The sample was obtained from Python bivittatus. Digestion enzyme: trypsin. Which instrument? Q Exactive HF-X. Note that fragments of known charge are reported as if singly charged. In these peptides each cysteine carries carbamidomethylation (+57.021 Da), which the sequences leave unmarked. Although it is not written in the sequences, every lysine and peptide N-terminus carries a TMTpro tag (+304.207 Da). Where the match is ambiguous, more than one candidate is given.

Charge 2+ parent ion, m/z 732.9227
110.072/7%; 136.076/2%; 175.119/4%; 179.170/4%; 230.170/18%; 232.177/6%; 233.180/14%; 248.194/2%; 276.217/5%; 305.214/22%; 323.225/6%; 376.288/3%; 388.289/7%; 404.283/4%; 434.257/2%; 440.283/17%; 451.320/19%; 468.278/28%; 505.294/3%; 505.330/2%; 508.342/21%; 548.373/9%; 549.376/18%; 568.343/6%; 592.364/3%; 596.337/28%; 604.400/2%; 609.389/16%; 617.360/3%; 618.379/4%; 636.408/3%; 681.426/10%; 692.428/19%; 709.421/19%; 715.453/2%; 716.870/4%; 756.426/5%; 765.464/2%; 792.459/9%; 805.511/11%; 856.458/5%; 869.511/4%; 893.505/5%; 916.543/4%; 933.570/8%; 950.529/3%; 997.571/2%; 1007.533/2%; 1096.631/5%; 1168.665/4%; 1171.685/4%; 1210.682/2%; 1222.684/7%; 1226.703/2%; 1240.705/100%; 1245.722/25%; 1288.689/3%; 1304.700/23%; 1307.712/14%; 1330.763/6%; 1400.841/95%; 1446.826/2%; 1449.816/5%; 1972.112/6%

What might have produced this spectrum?
1. YQLM[Oxidation]TGK [0.99]

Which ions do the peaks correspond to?
136.076 -> imm. Y, 305.214 -> cleaved tag, 440.283 -> a1, 451.320 -> y1, 468.278 -> b1, 508.342 -> y2, 568.343 -> a2, 592.364 -> y3-NH3, 596.337 -> b2, 609.389 -> y3, 681.426 -> a3, 692.428 -> y4-CH4SO, 709.421 -> b3, 756.426 -> y4, 792.459 -> b4-CH4SO, 805.511 -> y5-CH4SO, 856.458 -> b4, 869.511 -> y5, 893.505 -> b5-CH4SO, 933.570 -> y6-CH4SO, 950.529 -> b6-CH4SO, 997.571 -> y6

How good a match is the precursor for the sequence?
Theoretical m/z 732.9224; mass error +0.4 ppm.

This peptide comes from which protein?
Translation initiation factor IF-3, mitochondrial isoform X1 (MTIF3, A0A9F5N6R9), residues 147 to 153.

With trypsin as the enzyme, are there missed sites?
No, none.

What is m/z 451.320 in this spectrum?
The signal at m/z 451.320 is annotated y1: the last residue (K), charge 1+.